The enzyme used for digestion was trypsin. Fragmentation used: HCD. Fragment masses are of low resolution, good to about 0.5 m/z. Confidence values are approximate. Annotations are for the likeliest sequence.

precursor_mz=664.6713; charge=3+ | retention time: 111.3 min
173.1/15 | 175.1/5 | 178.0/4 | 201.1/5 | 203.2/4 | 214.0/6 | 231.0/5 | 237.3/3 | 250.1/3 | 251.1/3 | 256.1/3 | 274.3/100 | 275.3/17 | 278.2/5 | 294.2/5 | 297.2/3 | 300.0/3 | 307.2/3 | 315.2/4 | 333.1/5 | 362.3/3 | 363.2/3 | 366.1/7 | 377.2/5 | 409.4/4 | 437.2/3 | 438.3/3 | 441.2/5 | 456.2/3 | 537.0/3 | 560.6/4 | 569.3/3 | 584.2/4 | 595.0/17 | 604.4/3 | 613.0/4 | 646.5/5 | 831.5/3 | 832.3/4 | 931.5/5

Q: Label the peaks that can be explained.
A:
y2 +FK: 294.2
y3 +F: 441.2
y6 +NYI: 831.5
y10++: 646.5
b2 +SL: 201.1
b8: 832.3
b9 +V: 931.5
b5-H2O: 456.2
b6-H2O: 584.2
a2: 173.1

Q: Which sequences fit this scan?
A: SLDGTQVMVMVNYIFFK
Posterior probability: 99%
Runners-up: none in contention

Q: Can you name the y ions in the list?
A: y2, y3, y6 and y10.

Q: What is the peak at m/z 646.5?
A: The peak at m/z 646.5 comes from y10++, that is, the last 10 residues (MVMVNYIFFK), charge 2+.